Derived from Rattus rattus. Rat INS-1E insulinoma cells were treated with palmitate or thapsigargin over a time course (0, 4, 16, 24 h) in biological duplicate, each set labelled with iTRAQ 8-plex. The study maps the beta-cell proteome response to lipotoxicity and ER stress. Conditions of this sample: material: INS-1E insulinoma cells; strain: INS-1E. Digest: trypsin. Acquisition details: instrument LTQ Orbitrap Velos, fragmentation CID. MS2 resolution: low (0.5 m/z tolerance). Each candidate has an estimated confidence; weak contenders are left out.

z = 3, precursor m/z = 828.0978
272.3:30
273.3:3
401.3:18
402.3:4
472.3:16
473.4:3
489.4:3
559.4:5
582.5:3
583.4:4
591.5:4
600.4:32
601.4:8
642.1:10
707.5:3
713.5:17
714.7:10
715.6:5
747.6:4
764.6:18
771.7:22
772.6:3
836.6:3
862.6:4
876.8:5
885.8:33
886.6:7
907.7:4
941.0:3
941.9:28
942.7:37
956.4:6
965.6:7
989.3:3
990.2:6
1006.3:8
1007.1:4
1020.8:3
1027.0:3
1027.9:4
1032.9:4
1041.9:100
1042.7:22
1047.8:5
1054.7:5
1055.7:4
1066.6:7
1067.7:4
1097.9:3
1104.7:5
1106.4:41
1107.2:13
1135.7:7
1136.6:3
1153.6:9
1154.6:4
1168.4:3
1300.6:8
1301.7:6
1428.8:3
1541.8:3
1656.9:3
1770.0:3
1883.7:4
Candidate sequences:
- [iTRAQ8plex]-ALW[Dioxidation]EETSFQLDLLQAEPR (very likely, 90%)
Modified residues: an iTRAQ 8-plex tag on the N-terminus and dioxidation on W3 | Theoretical neutral mass: 2481.2694 Da | Protein match: Phosphoribosylformylglycinamidine synthase (Pfas, D4AB17) | Residues: 1008-1025 | Order not shown by the fragments: A1-L2, P17-R18
Ion assignments:
y2 272.3
y3 401.3
y4 472.3
y5 600.4
y6 713.5
y9 1054.7
b2 489.4
b3 707.5
b4 836.6
b5 965.6
b6 1066.6
b7 1153.6
b8 1300.6
b9 1428.8
b10 1541.8
b10^2+ 771.7
b11 1656.9
b12 1770.0
b12^2+ 885.8
b13^2+ 941.9
b14^2+ 1006.3
b15^2+ 1041.9
b16^2+ 1106.4
b7-H2O 1135.7
b8-H2O^2+ 642.1
y3 iso1 402.3
y4 iso1 473.4
y5 iso1 601.4
y6 iso1 714.7
y9 iso1 1055.7
b6 iso1 1067.7
b7-H2O iso1 1136.6
b8 iso1 1301.7